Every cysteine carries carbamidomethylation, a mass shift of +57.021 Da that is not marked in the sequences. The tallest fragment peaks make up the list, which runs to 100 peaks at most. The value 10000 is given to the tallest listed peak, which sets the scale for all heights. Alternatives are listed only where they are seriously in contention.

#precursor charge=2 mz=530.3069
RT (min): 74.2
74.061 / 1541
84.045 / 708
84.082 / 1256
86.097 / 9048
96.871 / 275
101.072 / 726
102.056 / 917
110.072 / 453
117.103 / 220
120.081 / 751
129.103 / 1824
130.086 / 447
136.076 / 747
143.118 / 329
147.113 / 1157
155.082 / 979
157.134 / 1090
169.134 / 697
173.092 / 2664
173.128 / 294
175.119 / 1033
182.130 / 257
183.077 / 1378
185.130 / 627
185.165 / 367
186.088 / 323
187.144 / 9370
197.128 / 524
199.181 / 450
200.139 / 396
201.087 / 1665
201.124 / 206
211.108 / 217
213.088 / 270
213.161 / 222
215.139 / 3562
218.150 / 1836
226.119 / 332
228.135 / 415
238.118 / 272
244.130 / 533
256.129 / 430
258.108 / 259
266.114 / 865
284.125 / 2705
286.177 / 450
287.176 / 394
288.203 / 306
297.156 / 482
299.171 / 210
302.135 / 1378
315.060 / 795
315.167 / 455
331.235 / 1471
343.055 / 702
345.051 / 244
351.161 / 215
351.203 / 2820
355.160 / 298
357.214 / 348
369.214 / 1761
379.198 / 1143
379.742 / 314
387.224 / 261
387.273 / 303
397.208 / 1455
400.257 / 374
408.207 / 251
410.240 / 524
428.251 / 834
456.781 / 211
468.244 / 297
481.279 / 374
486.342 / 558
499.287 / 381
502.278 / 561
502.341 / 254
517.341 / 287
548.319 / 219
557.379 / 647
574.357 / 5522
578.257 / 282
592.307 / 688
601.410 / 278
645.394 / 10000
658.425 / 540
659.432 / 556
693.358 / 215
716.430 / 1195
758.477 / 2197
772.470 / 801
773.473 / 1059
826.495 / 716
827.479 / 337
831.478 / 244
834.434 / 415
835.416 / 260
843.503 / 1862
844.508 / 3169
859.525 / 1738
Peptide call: EATIAGSVLAK
Assignment confidence: secure
Elemental formula: C46H82N12O16
Theoretical neutral mass: 1058.5972 Da
Error: +2.0 ppm
Intensity explained: 65%
Bond coverage: 7 of 10
From protein: Essential nuclear protein 1 (ENP1, P38333)
Location: 334-344
Species: Saccharomyces cerevisiae
Neutral mass: 1058.599 Da
Order not shown by the fragments: E1-A2, G6-V8
Labelled peaks: immonium T (74.061), immonium E-H2O (84.045), immonium K-NH3 (84.082), immonium L/I (86.097), a1 (102.056), y1-H2O (129.103), y1-NH3 (130.086), y1 (147.113), IA-CO internal (157.134), a2 (173.092), b2-H2O (183.077), IA internal (185.130), VL-CO internal (185.165), TI-CO internal (187.144), TI-H2O internal (197.128), y2-H2O (200.139), b2 (201.087), y2-NH3 (201.124), VL internal (213.161), TI internal (215.139), y2 (218.150), GSV-H2O internal (226.119), GSV internal (244.130), b3-H2O (284.125), ATI internal (286.177), b3 (302.135), AGSV internal (315.167), y3 (331.235), ATIA internal (357.214), y8^2 (379.742), b4-H2O (397.208), y10-H2O^2 (456.781), b5-H2O (468.244), y6 (574.357), y7 (645.394), y8 (758.477), y9 (859.525)

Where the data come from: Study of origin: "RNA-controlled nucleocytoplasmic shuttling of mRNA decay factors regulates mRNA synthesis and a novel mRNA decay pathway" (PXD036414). The sample is from Saccharomyces cerevisiae. The sample: treatment: anti-FLAG pull-down (bait Xrn1-FLAG); extract: SDS-PAGE in-gel tryptic digest. Proteins were subjected to digestion with trypsin. These are HCD spectra acquired on Q Exactive.